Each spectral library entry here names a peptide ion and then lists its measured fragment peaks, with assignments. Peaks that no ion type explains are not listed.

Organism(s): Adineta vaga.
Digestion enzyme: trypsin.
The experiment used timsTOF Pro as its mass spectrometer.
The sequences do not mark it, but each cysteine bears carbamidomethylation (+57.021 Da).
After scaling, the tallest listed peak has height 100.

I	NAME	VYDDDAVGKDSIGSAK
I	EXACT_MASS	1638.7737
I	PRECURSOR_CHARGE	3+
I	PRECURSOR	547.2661
| M/Z | I(rel) | ion |
| ---: | ---: | ---: |
| 862.466 | 100 | y9 |
| 1540.716 | 96 | y15 |
| 1377.650 | 91 | y14 |
| 1262.633 | 38 | y13 |
| 417.127 | 37 | internal DDDA |
| 346.091 | 31 | internal DDD |
| 677.348 | 31 | y7 |
| 562.319 | 22 | y6 |
| 805.447 | 18 | y8 |
| 362.204 | 17 | y4 |
| 961.532 | 11 | y10 |
| 761.856 | 10 | y15-H2O^2 |
| 1032.570 | 10 | y11 |
| 679.258 | 7 | b6 |
| 844.451 | 7 | y9-H2O |
| 574.302 | 6 | y12^2 |
| 817.345 | 5 | b8-H2O |
Probability: 99%

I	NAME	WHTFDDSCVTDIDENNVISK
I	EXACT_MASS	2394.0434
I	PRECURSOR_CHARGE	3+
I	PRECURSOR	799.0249
| M/Z | I(rel) | ion |
| ---: | ---: | ---: |
| 918.452 | 100 | y8 |
| 1364.520 | 58 | b11 |
| 1247.610 | 49 | y11 |
| 1049.379 | 40 | b8 |
| 803.427 | 28 | y7 |
| 1031.538 | 28 | y9 |
| 1146.564 | 28 | y10 |
| 1148.445 | 27 | b9 |
| 674.383 | 24 | y6 |
| 2048.841 | 23 | b17 |
| 1031.367 | 22 | b8-H2O |
| 889.355 | 20 | b7 |
| 1346.515 | 19 | b11-H2O |
| 1949.756 | 17 | b16 |
| 687.286 | 13 | b5 |
| 625.253 | 12 | b10^2 |
| 673.765 | 11 | b11-H2O^2 |
| 802.313 | 11 | b6 |
| 871.341 | 10 | b7-H2O |
| 525.192 | 9 | b8^2 |
| 347.227 | 9 | y3 |
| 1120.454 | 8 | a9 |
| 1477.609 | 8 | b12 |
| 1592.634 | 7 | b13 |
| 574.729 | 7 | b9^2 |
| 1129.548 | 7 | y10-NH3 |
| 1249.491 | 7 | b10 |
| 784.303 | 6 | b6-H2O |
| 2031.815 | 6 | b17-NH3 |
| 786.391 | 6 | y7-NH3 |
| 1130.436 | 5 | b9-H2O |
| 901.423 | 5 | y8-NH3 |
| 616.247 | 5 | b10-H2O^2 |
| 324.144 | 5 | b2 |
| 516.271 | 5 | y9^2 |
| 507.270 | 5 | y9-H2O^2 |
| 446.303 | 4 | y4 |
| 2161.901 | 4 | b18 |
| 615.795 | 4 | y11-NH3^2 |
Probability: 95%